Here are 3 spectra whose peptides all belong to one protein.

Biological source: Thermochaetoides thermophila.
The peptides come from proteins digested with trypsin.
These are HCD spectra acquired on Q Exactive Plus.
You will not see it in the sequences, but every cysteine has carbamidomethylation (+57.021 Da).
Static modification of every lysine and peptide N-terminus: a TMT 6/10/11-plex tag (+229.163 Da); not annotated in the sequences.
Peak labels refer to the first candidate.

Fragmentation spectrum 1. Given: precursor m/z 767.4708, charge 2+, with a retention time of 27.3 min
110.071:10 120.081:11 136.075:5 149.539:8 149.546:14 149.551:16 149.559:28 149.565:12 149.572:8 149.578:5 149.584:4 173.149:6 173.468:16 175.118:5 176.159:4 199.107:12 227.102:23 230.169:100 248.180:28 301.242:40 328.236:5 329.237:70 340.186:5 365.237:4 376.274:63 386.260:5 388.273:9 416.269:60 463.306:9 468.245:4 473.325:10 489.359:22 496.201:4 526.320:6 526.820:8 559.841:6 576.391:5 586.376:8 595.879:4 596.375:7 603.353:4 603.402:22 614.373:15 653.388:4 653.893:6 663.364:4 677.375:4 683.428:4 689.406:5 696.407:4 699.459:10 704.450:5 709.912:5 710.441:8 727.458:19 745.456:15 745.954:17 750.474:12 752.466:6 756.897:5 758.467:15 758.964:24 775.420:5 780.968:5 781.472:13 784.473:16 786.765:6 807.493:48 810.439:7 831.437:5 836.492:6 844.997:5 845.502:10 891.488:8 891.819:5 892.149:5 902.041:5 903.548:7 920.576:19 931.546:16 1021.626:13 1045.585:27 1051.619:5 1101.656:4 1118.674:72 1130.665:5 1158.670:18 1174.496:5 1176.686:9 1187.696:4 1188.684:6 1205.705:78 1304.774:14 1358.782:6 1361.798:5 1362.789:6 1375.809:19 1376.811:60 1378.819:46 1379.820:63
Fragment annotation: 376.27 (y1), 489.36 (y2), 603.40 (y3), 750.47 (y4), 807.49 (y5), 920.58 (y6), 1021.63 (y7), 1118.67 (y8), 559.84 (y8++), 1205.71 (y9), 603.35 (y9++), 329.24 (b1), 416.27 (b2), 614.37 (b4), 727.46 (b5), 784.47 (b6), 931.55 (b7), 1045.59 (b8), 1158.67 (b9), 586.38 (y3-NH3), 903.55 (y6-NH3), 1101.66 (y8-NH3), 1187.70 (y9-H2O), 1188.68 (y9-NH3), 301.24 (a1), 388.27 (a2), 699.46 (a5), 758.47 (p-H2O++), 758.96 (p-NH3++), 199.11 (internal PT), 120.08 (Imm-F), 230.17 (cleaved tag)
Best hit: VSPTLGFNIK, very high, 99%

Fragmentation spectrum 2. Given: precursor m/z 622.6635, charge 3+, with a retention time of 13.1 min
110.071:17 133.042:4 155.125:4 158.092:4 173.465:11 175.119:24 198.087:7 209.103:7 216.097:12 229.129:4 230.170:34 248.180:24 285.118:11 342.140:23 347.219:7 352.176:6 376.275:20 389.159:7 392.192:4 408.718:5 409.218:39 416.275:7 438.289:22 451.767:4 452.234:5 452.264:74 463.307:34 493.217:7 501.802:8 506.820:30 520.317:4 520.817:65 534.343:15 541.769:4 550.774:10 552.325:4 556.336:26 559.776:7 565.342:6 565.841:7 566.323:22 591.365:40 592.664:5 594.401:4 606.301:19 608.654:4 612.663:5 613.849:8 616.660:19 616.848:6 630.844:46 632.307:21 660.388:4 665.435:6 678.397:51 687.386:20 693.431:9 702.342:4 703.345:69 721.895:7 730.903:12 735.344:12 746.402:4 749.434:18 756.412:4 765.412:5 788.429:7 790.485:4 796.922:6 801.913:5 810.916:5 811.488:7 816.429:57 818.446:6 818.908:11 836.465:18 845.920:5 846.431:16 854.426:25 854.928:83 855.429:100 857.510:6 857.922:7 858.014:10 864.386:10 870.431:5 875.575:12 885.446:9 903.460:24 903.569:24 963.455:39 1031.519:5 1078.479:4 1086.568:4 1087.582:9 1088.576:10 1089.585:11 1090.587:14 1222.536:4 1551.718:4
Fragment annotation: 175.12 (y1), 493.22 (y4), 606.30 (y5), 735.34 (y6), 864.39 (y7), 963.46 (y8), 1078.48 (y9), 1222.54 (y11), 452.26 (b5++), 501.80 (b6++), 566.32 (b7++), 630.84 (b8++), 687.39 (b9++), 730.90 (b10++), 810.92 (b11++), 846.43 (b12++), 158.09 (y1-NH3), 229.13 (y2-NH3), 389.16 (y3-NH3), 721.90 (b10-H2O++), 801.91 (b11-H2O++), 616.66 (p-H2O+++), 133.04 (Imm-C(cam)), 230.17 (cleaved tag)
Best hit: GKGSDVEELSCAR, very high, 99%

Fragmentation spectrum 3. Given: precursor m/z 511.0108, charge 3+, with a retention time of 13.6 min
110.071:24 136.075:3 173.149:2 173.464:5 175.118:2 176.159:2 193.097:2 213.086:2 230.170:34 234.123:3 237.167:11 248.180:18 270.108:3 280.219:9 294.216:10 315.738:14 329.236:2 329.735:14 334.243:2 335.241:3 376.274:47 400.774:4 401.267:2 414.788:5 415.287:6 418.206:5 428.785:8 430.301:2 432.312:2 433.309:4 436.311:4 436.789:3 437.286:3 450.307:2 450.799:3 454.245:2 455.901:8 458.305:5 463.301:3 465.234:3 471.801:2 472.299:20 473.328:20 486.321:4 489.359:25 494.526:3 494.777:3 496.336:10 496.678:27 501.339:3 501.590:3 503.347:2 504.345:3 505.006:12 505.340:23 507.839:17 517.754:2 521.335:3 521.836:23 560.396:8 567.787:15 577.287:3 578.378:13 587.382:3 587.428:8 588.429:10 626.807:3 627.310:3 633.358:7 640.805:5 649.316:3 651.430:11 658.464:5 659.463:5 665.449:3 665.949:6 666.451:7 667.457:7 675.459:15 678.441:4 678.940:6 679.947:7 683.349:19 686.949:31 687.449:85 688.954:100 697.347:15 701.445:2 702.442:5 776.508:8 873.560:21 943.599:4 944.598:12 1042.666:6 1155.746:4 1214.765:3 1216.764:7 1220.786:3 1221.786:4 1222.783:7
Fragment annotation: 376.27 (y1), 489.36 (y2), 588.43 (y3), 675.46 (y4), 776.51 (y5), 873.56 (y6), 437.29 (y6++), 944.60 (y7), 587.43 (b1), 294.22 (b1++), 658.46 (b2), 329.74 (b2++), 428.79 (b4++), 943.60 (b5), 472.30 (b5++), 1042.67 (b6), 521.84 (b6++), 1155.75 (b7), 578.38 (b7++), 463.30 (b5-H2O++), 505.01 (p-H2O+++), 505.34 (p-NH3+++), 230.17 (cleaved tag)
Best hit: KAPTSVIK, very high, 99%

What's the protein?
Putative ADP-ribosylation factor (CTHT_0022370, G0S432, Chaetomium thermophilum).